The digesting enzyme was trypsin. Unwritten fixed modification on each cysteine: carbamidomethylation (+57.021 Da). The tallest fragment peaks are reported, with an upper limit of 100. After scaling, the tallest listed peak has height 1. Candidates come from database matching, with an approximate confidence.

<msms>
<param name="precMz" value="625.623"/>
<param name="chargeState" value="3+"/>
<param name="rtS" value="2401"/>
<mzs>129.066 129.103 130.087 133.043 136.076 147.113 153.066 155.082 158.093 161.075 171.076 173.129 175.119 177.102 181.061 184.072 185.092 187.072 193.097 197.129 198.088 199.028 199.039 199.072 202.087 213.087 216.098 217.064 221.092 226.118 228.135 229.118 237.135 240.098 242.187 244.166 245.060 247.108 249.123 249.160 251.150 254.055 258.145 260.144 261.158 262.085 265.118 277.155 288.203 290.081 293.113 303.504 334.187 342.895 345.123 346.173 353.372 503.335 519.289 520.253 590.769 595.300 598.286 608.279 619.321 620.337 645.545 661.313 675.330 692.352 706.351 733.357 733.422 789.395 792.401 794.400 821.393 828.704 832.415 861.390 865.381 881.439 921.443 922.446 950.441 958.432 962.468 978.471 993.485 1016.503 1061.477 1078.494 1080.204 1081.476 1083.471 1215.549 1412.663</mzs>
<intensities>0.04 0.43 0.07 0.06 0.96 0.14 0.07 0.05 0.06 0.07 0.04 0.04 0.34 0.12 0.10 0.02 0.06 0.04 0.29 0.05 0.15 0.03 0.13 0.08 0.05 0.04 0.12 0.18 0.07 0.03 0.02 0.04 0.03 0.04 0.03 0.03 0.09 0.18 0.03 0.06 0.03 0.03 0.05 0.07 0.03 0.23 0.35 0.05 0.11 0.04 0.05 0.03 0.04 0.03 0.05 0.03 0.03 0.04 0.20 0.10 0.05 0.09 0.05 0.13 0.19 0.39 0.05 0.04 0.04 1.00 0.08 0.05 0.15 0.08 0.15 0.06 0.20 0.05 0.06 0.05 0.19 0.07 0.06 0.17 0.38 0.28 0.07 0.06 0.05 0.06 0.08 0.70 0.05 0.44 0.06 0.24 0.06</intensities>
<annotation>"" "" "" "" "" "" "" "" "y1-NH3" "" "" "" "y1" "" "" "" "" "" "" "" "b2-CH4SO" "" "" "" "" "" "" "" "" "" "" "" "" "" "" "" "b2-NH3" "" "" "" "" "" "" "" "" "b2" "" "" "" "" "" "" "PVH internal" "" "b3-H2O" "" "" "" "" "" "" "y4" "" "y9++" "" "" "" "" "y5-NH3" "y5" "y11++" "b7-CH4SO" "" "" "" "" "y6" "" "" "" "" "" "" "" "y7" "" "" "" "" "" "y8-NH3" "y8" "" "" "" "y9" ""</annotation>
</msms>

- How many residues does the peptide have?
  15 residues.

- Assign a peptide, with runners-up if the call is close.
  M(ox)NTTPVHQEEPSFWR
Confidence: very strong
Other possibilities: nothing close

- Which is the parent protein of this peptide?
  MEG-8 family (G4VLP3), residues 38 to 52.

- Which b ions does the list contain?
  b2.

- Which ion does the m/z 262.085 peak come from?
  The ion b2 accounts for m/z 262.085: the first 2 residues (MN), charge 1+.

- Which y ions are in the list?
  y1, y4, y5, y6, y7, y8, y9 and y11.